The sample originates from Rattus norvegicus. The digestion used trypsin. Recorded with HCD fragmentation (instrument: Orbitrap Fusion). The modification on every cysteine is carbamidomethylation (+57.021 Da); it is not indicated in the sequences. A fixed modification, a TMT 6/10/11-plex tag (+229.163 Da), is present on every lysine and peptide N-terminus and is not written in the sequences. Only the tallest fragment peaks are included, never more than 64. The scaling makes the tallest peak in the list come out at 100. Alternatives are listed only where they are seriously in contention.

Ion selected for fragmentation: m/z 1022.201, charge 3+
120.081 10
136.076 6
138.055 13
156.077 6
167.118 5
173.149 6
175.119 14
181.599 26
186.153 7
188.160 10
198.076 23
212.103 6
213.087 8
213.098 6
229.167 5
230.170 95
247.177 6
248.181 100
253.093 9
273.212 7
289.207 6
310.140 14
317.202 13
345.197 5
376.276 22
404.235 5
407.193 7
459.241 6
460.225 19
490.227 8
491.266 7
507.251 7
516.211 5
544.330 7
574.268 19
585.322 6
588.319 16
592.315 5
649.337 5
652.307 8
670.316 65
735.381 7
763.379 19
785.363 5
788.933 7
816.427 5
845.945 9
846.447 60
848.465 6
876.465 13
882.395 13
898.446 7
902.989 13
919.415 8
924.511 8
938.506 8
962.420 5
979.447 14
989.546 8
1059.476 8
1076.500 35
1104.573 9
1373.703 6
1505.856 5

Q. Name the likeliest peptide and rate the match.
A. SSSTGNLLDKDDLALPPPDYGTSSR, 99%

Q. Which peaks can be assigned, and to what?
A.
ion	m/z
y1+	175.119
y5+	507.251
y6+	670.316
y8+	882.395
y9+	979.447
y9++	490.227
y10+	1076.500
y13+	1373.703
b1+	317.202
b2+	404.235
b3+	491.266
b4+	592.315
b5+	649.337
b6+	763.379
b7+	876.465
b8+	989.546
b9+	1104.573
b11++	788.933
b12++	846.447
b13++	902.989
b14++	938.506
y6-H2O+	652.307
y9-NH3+	962.420
y10-NH3+	1059.476
a1+	289.207
a6+	735.381
a7+	848.465
PD internal	213.087
PPD internal	310.140
PPPD internal	407.193
DKD internal	588.319
imm. Y	136.076
tag ion	230.170

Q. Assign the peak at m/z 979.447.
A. Peak at m/z 979.447, assigned y9+: the last 9 residues (PPDYGTSSR), charge 1+.

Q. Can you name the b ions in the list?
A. b1, b2, b3, b4, b5, b6, b7, b8, b9, b11, b12, b13 and b14.

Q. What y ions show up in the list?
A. y1, y5, y6, y8, y9, y10 and y13.

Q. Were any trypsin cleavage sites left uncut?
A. 1 missed, following K10.